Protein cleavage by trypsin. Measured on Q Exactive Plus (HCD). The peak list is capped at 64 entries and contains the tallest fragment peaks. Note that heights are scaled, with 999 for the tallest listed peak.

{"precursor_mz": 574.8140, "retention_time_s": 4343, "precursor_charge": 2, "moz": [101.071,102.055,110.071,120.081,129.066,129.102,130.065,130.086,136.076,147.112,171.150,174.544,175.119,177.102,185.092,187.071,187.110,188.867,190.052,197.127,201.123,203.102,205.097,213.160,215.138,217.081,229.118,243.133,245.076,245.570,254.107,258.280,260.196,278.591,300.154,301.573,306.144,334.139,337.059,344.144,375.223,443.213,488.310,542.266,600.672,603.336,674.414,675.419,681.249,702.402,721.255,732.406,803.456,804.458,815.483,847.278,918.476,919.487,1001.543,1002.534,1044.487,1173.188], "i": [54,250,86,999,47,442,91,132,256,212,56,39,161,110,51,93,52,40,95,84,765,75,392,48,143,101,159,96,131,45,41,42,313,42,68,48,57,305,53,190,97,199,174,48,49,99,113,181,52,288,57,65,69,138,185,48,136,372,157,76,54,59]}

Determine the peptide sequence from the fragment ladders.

The neutral mass of the precursor (m/z 574.8140, 2+) is 1147.613 Da.

Stepping through the y ions from the C-terminus, beginning from water plus a proton (19.018):
y1 147.112: +128.094 = K
y2 260.196: +113.084 = L/I
y3 375.223: +115.027 = D
y4 488.310: +113.087 = L/I
y5 603.336: +115.026 = D
y6 702.402: +99.066 = V
y7 815.483: +113.081 = L/I
y ion 1001.543: +186.060 = a gap consistent with W, or A + D, or E + G
Step from the last y ion to MH+: 147.08 = F

b series, reading in from the N-terminus, initial value a proton (1.007):
b2 205.097: +204.090 = a gap consistent with F + G
b3 334.139: +129.042 = E

Joining the ladders at b 205.097 and y 1001.543: 57.01 = G

Result: FGEIVDIDIK, 1147.612 Da (calculated). Telling L from I takes more than these masses.

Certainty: 0.99
Labelled peaks: 147.112 = y1; 260.196 = y2; 375.223 = y3; 488.310 = y4; 603.336 = y5; 702.402 = y6; 815.483 = y7; 1001.543 = y9; 205.097 = b2; 334.139 = b3; 129.102 = y1-H2O; 130.086 = y1-NH3; 177.102 = a2; 306.144 = a3; 300.154 = int(GEI); 344.144 = int(DID); 443.213 = int(VDID); 102.055 = immonium E; 120.081 = immonium F